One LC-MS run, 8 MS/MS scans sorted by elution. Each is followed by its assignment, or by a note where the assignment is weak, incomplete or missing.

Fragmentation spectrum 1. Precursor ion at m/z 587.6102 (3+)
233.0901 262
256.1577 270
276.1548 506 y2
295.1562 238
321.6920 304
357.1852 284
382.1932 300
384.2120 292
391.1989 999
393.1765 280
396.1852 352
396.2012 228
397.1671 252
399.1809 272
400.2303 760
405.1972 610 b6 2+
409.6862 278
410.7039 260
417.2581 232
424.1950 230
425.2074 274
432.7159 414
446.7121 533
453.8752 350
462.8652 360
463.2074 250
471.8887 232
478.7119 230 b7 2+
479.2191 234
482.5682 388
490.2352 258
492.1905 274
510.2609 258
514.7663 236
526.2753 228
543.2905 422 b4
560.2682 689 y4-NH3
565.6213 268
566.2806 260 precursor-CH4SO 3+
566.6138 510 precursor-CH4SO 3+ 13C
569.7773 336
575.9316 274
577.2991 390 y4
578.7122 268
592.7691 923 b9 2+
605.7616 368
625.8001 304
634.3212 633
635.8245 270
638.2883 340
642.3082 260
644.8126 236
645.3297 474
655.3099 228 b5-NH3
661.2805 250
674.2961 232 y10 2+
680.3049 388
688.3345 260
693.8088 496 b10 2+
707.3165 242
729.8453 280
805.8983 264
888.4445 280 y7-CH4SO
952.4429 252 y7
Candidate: RKEEEHM[+15.9949]IDW[+15.9949]VEK (90%)

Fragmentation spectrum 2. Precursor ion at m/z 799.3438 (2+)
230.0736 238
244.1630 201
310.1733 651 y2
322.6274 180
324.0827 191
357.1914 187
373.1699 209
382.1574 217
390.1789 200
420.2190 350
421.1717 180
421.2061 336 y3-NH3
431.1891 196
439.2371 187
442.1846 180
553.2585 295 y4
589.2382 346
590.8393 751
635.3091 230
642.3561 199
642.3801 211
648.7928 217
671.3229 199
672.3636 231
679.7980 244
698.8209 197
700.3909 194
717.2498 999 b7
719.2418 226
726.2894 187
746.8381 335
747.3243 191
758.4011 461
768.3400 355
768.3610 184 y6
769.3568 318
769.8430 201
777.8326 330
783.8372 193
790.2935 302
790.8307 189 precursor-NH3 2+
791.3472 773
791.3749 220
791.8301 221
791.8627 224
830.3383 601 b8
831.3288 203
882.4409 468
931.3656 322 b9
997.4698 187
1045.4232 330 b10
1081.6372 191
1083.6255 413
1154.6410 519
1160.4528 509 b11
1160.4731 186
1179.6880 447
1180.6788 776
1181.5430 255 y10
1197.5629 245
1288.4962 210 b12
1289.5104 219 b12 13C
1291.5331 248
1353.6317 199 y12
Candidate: M[+15.9949]D[-18.0106]ATANDITNDQYK (70%) or M[+15.9949]DAT[-18.0106]ANDITNDQYK (15%)

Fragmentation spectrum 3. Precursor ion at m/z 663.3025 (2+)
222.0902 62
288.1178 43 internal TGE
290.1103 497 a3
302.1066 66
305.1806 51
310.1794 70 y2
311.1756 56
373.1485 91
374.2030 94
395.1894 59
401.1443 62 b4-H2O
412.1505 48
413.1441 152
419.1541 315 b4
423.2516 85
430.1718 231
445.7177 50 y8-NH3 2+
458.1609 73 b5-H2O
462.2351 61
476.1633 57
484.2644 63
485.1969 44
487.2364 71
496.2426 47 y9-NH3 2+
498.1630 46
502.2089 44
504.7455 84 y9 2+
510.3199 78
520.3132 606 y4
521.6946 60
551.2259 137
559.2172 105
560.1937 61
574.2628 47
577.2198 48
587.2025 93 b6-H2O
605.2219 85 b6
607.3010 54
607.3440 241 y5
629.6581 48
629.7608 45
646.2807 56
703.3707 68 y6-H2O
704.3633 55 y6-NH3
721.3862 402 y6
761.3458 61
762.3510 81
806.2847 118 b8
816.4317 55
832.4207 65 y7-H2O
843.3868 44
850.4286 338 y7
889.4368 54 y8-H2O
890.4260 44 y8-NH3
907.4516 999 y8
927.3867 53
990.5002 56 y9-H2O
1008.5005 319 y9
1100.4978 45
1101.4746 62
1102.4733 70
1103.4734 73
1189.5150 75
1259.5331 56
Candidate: D[-18.0106]GYTGENSPLYK (85%)

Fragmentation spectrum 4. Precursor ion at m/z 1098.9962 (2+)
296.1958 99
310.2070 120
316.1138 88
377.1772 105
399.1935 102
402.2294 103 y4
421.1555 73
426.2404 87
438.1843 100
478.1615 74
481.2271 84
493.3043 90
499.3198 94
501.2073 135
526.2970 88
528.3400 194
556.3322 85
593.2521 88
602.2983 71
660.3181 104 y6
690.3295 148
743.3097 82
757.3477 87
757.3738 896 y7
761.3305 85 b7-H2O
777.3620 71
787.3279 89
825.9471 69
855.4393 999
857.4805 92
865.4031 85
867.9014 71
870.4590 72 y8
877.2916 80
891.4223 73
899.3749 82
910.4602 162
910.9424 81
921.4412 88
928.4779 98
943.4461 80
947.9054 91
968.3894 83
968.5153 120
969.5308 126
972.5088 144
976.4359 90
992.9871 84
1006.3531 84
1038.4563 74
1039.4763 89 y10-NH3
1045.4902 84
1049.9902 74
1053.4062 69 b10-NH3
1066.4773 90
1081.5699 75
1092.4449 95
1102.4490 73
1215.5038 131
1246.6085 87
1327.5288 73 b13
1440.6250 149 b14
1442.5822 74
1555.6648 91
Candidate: NGMTVLM[+31.9898]M[+15.9949]GSADALPEEPSAK (25%) or NGM[+31.9898]TVLMM[+15.9949]GSADALPEEPSAK (10%)

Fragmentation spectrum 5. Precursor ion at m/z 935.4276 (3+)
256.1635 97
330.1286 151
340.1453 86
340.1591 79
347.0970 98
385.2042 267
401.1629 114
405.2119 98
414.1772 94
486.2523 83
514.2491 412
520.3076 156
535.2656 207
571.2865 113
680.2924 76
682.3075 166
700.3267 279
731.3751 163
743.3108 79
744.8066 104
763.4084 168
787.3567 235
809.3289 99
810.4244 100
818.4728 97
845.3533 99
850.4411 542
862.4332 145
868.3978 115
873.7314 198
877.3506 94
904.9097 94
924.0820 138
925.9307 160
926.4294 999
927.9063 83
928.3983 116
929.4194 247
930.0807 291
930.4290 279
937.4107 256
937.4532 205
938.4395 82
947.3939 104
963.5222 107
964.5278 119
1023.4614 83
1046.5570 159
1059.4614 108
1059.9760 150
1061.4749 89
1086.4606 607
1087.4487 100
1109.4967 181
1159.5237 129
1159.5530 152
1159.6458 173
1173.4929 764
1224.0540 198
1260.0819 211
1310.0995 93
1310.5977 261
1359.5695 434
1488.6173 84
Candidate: not identified

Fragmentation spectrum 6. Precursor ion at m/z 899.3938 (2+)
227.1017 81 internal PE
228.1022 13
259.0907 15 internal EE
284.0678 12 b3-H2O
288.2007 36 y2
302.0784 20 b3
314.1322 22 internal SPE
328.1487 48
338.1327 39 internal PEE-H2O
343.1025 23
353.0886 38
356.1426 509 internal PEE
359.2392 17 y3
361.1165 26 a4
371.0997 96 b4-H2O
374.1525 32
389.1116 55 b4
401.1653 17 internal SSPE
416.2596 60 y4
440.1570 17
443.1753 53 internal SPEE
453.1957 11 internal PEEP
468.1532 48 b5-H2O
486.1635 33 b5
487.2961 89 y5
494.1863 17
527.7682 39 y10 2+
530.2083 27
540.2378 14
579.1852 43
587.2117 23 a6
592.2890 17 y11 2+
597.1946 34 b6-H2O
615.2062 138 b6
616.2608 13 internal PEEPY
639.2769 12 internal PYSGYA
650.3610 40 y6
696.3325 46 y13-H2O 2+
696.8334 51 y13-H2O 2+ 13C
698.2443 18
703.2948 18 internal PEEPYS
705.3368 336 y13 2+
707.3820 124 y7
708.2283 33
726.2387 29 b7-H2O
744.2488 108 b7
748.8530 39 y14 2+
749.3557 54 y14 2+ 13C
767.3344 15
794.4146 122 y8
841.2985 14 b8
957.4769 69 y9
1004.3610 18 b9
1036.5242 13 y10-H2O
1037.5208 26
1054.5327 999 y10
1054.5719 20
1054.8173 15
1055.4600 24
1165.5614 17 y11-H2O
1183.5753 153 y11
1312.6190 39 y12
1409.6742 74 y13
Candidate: C[+39.9949]ASSPEEPYSGYAGALR (70%)

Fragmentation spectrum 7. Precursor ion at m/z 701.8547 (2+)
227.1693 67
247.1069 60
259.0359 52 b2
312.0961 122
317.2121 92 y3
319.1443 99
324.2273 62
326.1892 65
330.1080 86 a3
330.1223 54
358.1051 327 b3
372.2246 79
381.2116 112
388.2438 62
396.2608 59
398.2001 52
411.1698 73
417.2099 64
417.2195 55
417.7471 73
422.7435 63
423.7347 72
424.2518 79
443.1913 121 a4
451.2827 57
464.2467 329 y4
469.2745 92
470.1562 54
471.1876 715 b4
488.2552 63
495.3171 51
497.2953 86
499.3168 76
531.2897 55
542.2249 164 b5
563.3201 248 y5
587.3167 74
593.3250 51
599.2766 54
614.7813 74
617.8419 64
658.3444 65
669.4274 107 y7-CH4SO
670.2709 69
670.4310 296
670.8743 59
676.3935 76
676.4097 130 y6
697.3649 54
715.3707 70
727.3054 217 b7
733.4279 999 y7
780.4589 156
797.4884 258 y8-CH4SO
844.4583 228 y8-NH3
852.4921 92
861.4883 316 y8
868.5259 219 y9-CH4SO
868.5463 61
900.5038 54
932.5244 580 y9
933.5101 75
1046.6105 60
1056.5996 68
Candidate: C[+39.9949]DVIAQGIVM[+15.9949]AVK (75%)

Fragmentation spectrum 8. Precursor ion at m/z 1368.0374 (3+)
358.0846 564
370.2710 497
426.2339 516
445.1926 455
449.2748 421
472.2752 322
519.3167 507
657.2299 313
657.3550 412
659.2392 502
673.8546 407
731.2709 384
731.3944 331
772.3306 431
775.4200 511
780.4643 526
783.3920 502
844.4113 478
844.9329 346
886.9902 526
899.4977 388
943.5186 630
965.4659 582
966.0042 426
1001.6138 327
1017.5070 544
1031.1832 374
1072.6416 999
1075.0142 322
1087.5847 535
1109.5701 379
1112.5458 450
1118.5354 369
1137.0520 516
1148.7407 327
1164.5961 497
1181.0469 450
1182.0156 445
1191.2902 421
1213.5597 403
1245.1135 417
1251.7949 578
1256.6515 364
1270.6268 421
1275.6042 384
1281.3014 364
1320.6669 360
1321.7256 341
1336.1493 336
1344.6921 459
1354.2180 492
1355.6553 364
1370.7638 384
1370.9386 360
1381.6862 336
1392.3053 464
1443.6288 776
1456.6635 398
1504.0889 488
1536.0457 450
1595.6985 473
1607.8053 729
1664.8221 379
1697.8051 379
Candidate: no reliable match

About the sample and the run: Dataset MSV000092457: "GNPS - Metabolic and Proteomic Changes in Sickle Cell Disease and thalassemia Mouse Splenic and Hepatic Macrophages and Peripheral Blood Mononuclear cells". Organism(s): Mus musculus. The sample: material: spleen macrophages; health: beta-thalassemia; genotype: Hbbth3/+ (heterozygous beta1/beta2 globin deletion). Proteolysis: trypsin. The instrument used was timsTOF Pro 2.